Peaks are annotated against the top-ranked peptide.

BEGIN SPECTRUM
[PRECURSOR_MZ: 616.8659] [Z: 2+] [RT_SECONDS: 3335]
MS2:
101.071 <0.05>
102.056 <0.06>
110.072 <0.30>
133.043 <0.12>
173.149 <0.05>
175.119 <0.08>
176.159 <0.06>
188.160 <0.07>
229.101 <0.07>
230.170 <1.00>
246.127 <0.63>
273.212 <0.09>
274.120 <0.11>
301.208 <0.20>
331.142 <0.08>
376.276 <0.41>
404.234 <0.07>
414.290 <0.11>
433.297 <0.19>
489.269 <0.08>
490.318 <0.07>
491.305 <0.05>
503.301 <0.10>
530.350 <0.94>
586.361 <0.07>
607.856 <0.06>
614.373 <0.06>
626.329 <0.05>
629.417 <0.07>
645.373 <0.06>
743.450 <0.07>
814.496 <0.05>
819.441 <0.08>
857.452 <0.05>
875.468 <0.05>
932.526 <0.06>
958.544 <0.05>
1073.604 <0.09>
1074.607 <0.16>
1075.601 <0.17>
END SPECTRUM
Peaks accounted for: 376.276 -> y1 +K[+229.1629] | 490.318 -> y2 +N | 819.441 -> y5 +AEE | 932.526 -> y6 +L | 301.208 -> b1 +[+229.1629]-A | 414.290 -> b2 +L | 614.373 -> b4 +AE | 857.452 -> b6 +EN | 273.212 -> a1 | 607.856 -> prec-H2O++ | 102.056 -> immonium E | 230.170 -> tag ion
Top hit: [+229.1629]-ALAEENK[+229.1629]
Match confidence: good
Runners-up: [+229.1629]-AIEQADK[+229.1629], speculative
PTMs: a TMT 6/10/11-plex tag on the N-terminus and a TMT 6/10/11-plex tag on K7
Elemental formula: C48[13C]8H95N11[15N]2O17
Precursor error: -0.4 ppm
Cleavages seen: 5 of 6
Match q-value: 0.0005
From protein: Coiled-coil domain containing 126 (CCDC126, A0A8C0RC40)
Location: 139-145

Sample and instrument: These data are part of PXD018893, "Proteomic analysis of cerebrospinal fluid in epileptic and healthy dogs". Origin (species): Canis lupus familiaris. The sample: material: cerebrospinal fluid. Proteolysis was carried out with trypsin. MS/MS acquired on Q Exactive Plus.